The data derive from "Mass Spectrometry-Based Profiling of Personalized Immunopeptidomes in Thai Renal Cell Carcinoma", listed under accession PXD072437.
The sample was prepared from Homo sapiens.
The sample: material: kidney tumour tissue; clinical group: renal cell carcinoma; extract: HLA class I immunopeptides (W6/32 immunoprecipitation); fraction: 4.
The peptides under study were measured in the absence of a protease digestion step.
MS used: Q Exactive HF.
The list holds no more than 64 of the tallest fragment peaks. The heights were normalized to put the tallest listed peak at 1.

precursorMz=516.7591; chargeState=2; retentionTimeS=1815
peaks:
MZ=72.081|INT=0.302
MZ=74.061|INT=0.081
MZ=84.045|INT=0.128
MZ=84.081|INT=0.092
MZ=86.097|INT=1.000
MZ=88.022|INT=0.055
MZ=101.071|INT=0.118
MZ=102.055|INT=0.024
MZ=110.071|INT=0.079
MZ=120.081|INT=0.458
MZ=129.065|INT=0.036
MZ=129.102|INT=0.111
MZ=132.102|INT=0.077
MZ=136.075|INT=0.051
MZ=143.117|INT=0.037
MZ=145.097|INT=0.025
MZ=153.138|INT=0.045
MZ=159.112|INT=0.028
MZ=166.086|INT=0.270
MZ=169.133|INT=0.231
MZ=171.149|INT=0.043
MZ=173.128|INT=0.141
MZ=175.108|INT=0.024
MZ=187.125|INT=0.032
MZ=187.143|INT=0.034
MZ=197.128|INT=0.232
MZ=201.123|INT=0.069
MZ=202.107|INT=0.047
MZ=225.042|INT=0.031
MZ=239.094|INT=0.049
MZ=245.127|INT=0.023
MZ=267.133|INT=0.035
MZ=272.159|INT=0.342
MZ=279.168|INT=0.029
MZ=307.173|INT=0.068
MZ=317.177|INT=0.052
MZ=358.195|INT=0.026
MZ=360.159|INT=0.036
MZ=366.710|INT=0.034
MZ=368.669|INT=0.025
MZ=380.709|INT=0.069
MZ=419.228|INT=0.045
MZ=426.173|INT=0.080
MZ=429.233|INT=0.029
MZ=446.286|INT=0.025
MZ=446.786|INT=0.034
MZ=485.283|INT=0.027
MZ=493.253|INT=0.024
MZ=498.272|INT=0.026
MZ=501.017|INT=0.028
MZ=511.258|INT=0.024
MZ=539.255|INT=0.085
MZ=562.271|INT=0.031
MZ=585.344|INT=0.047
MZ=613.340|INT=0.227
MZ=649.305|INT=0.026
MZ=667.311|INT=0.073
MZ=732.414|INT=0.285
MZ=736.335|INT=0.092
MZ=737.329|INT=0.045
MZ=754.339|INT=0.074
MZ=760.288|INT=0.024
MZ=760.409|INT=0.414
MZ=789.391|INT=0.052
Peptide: SSHNLQSIF, probability 0.98
Mass error: +0.0 ppm; Bonds covered: 5 of 8; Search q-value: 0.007; Taxon: Homo sapiens; Neutral mass: 1031.504 Da; Stretches of unproven order: S1-N4
Fragment assignments: 166.086 -> y1; 279.168 -> y2; 426.173 -> b4; 539.255 -> b5; 667.311 -> b6; 754.339 -> b7; 649.305 -> b6-H2O; 736.335 -> b7-H2O; 368.669 -> b7-H2O++; 511.258 -> a5; 84.045 -> Imm-Q-NH3; 86.097 -> Imm-L/I; 101.071 -> Imm-Q; 110.071 -> Imm-H; 120.081 -> Imm-F